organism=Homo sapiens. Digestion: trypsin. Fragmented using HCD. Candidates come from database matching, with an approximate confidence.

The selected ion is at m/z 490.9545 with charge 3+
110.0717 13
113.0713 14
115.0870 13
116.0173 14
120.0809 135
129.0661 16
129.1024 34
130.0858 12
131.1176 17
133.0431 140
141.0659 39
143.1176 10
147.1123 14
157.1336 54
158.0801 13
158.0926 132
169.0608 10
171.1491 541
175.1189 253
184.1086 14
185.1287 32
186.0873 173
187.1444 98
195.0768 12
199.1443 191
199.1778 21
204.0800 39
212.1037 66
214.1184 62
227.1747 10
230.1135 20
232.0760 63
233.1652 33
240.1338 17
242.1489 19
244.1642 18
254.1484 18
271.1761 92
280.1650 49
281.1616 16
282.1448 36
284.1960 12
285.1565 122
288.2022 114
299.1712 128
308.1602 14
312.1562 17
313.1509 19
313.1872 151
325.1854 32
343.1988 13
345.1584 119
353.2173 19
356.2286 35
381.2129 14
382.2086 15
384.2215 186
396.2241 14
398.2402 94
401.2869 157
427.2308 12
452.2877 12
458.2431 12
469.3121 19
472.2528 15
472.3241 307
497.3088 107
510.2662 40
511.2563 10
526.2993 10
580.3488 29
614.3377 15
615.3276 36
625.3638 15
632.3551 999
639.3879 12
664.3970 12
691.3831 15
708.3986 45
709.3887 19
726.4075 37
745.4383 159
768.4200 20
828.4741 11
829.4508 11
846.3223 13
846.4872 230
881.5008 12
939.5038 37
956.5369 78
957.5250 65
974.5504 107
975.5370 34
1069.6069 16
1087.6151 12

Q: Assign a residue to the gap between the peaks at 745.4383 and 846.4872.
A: For a gap of 101.0489, the match is threonine (T), with residue mass 101.0477.

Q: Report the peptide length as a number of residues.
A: It has 13 residues.

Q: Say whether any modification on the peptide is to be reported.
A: Yes. Reportable: carbamidomethylation on C9.

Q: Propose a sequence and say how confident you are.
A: VVNALQTLC(+57.02)ALIR
Confidence in the match: firm

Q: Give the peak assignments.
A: y1 +R 175.1189; y2 +I 288.2022; y3 +L 401.2869; y4 +A 472.3241; y5 +C(+57.02) 632.3551; y6 +L 745.4383; y7 +T 846.4872; y8 +Q 974.5504; b2 +VV 199.1443; b3 +N 313.1872; b4 +A 384.2215; b5 +L 497.3088; b6 +Q 625.3638; b7 +T 726.4075; y1-NH3 158.0926; y2-NH3 271.1761; y5-NH3 615.3276; y7-H2O 828.4741; y8-H2O 956.5369; y8-NH3 957.5250; b7-H2O 708.3986; b7-NH3 709.3887; a2 171.1491; a4 356.2286; a5 469.3121; internal-AL-CO 157.1336; internal-AL 185.1287; internal-NA 186.0873; internal-C(+57.02)A-CO 204.0800; internal-QT-H2O 212.1037; internal-VN 214.1184; internal-LI 227.1747; internal-QT 230.1135; internal-C(+57.02)A 232.0760; internal-LQ 242.1489; internal-VNA 285.1565; internal-NAL 299.1712; internal-LQT-H2O 325.1854; internal-LQT 343.1988; internal-LC(+57.02)A 345.1584; internal-VNAL 398.2402; internal-NALQ 427.2308; internal-LC(+57.02)AL 458.2431; imm C(cam) 133.0431

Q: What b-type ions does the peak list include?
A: b2, b3, b4, b5, b6 and b7.

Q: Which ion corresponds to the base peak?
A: m/z: 632.3551 | Ion: y5 | Description: the last 5 residues (CALIR), charge 1+